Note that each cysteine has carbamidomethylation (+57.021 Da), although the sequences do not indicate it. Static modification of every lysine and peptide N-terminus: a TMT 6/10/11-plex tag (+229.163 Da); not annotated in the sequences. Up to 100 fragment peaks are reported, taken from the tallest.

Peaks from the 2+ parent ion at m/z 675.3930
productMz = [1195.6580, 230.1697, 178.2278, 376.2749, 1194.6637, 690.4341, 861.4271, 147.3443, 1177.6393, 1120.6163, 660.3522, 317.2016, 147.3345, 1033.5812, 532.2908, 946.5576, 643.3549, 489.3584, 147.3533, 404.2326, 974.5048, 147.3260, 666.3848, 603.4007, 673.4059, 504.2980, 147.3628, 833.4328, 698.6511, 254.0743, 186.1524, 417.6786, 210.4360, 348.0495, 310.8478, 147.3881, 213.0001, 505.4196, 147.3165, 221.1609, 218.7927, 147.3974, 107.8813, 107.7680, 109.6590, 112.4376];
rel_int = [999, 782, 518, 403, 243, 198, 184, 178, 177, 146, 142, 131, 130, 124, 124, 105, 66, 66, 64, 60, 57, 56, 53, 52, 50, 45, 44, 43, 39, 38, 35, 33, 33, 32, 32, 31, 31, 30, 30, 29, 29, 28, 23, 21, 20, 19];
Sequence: SSGAQSNLK
Certainty: 99%
Modifications: only the fixed ones
Mass error: -0.1 ppm
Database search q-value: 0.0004
Protein: Senataxin (Setx, A0A8I5ZYQ6)
Measured neutral mass: 1348.771 Da
What each peak is:
230.17: tag ion
317.20: b1
376.27: y1
404.23: b2
489.36: y2
504.30: a4
532.29: b4
603.40: y3
660.35: b5
666.38: precursor-H2O^2+
673.41: y4-NH3
690.43: y4
833.43: a7
861.43: b7
946.56: y7
974.50: b8
1033.58: y8

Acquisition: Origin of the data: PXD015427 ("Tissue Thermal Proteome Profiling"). The sample under study is from Rattus norvegicus. Proteins were digested with trypsin. Instrument: Q Exactive, HCD.